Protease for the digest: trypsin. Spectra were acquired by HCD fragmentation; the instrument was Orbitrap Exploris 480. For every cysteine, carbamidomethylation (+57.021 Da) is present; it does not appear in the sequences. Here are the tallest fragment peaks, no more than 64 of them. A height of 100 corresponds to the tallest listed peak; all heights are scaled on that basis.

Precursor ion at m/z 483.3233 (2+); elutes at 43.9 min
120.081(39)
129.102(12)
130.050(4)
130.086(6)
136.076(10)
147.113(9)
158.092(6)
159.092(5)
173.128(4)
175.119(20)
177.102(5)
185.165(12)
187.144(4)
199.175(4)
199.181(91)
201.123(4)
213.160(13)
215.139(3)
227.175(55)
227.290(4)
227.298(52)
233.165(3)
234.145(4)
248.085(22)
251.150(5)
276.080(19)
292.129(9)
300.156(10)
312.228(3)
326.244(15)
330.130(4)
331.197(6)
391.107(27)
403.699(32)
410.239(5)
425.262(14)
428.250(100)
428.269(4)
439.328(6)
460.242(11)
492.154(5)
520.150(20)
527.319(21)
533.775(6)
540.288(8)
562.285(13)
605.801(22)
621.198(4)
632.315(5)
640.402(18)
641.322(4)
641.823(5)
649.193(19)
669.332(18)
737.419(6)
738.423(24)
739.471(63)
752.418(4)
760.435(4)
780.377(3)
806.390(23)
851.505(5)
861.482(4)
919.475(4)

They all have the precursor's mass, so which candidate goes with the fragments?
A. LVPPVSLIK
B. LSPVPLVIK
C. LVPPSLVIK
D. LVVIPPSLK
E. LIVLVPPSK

LIVLVPPSK, candidate E.

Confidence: probable
Fragment annotation: y4+ (428.250), a2+ (199.181), y7+ (739.471), b2+ (227.175), y5+ (527.319), y6+ (640.402), b3+ (326.244), int(IV) (213.160), int(IV-CO) (185.165), y1-H2O+ (129.102), y1+ (147.113), y1-NH3+ (130.086), y3+ (331.197), b4+ (439.328), y4-H2O+ (410.239), y2+ (234.145), int(VLV) (312.228)